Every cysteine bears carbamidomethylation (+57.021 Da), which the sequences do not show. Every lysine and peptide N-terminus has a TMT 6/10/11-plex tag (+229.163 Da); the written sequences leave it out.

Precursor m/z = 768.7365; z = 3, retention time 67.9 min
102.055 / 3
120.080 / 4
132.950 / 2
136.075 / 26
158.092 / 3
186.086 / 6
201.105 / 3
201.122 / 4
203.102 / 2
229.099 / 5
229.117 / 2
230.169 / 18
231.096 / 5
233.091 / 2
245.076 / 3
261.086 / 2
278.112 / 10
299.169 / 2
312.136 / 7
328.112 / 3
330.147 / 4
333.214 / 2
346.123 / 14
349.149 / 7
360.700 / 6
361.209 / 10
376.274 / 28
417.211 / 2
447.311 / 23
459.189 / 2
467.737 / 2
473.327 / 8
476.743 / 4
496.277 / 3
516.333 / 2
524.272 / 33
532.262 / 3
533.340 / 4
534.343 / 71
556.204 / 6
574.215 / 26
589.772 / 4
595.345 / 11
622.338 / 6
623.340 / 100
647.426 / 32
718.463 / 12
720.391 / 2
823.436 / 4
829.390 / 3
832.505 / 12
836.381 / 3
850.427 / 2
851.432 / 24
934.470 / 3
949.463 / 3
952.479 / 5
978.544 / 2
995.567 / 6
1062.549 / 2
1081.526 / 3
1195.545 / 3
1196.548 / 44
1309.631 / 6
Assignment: MYVPMTEDIYNAISAK
Assignment confidence: 99%
Other possibilities: none found
Chemical formula: C98[13C]8H168N20[15N]2O30S2
Calculated mass: 2303.1947 Da
Precursor error: -3.1 ppm
Intensity explained: 89%
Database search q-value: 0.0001
Protein match: Long-chain fatty acid transport protein 2 (SLC27A2, O14975)
Protein positions: 601-616
Fragment matches:
| m/z | ion |
|---|---|
| 102.055 | imm(E) |
| 136.075 | imm(Y) |
| 158.092 | NA-CO internal |
| 186.086 | NA internal |
| 201.105 | PM-CO internal |
| 201.122 | IS internal |
| 203.102 | TE-CO internal |
| 229.099 | PM internal |
| 229.117 | DI internal |
| 230.169 | whole tag |
| 231.096 | TE internal |
| 245.076 | ED internal |
| 278.112 | YN internal |
| 299.169 | NAI internal |
| 312.136 | PMT-H2O internal |
| 328.112 | TED-H2O internal |
| 330.147 | PMT internal |
| 333.214 | a1 |
| 346.123 | TED internal |
| 349.149 | YNA internal |
| 361.209 | b1 |
| 376.274 | y1 |
| 447.311 | y2 |
| 459.189 | PMTE internal |
| 496.277 | a2 |
| 516.333 | y3-H2O |
| 524.272 | b2 |
| 534.343 | y3 |
| 574.215 | PMTED internal |
| 595.345 | a3 |
| 623.340 | b3 |
| 647.426 | y4 |
| 718.463 | y5 |
| 720.391 | b4 |
| 823.436 | a5 |
| 832.505 | y6 |
| 851.432 | b5 |
| 934.470 | b6-H2O |
| 952.479 | b6 |
| 978.544 | y7-NH3 |
| 995.567 | y7 |
| 1081.526 | b7 |
| 1196.548 | b8 |
| 1309.631 | b9 |

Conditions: The specimen is from Homo sapiens. Sample conditions: strain: A549; material: cells; time: 3 days after transfection; medium: DMEM with 10% fetal calf serum; mixed conditions: siControl and siKMT9alpha knock-down, 4 replicates each. Protease for the digest: trypsin. Instrument used: Q Exactive. Fragmentation used: HCD.